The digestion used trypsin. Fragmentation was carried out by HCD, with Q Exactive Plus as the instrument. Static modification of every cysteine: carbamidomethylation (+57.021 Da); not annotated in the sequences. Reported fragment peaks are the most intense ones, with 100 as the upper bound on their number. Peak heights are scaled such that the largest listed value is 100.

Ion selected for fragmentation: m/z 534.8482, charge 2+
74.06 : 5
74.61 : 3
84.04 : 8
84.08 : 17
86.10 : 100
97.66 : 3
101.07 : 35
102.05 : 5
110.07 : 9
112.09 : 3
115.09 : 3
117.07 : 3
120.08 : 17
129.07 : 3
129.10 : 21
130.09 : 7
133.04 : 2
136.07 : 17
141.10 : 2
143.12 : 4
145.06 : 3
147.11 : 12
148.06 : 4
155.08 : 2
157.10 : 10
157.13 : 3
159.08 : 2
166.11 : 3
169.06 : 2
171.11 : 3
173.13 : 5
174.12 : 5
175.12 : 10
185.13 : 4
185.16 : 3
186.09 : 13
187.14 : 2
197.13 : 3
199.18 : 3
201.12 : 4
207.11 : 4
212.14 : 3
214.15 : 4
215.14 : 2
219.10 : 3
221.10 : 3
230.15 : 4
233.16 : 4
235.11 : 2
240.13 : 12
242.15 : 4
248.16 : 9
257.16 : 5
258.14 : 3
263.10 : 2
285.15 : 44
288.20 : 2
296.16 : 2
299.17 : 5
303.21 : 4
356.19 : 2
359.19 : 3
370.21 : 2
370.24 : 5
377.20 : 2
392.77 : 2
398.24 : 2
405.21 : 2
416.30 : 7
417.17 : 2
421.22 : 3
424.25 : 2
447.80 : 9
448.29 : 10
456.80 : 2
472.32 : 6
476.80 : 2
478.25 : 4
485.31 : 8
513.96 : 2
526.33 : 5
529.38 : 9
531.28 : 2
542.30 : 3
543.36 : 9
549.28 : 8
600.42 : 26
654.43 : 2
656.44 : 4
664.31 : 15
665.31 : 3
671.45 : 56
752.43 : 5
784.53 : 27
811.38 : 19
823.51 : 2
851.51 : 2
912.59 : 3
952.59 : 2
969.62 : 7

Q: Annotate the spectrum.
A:
147.11: y1
303.21: y2
416.30: y3
529.38: y4
600.42: y5
671.45: y6
784.53: y7
392.77: y7^2
912.59: y8
456.80: y8^2
969.62: y9
485.31: y9^2
157.10: b2
285.15: b3
398.24: b4
130.09: y1-NH3
654.43: y6-NH3
448.29: y8-NH3^2
952.59: y9-NH3
476.80: y9-NH3^2
129.10: a2
257.16: a3
370.24: a4
526.33: precursor-NH3^2
157.13: internal-IA-CO
185.13: internal-IA
186.09: internal-GQ
214.15: internal-QI-CO
242.15: internal-QI
299.17: internal-GQI
370.21: internal-GQIA
84.04: immonium Q-NH3
84.08: immonium K-NH3
86.10: immonium L/I
101.07: immonium Q
112.09: immonium R-NH3

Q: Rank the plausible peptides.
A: VGQIAAIIRK [99%]

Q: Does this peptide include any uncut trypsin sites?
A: 1: after R9.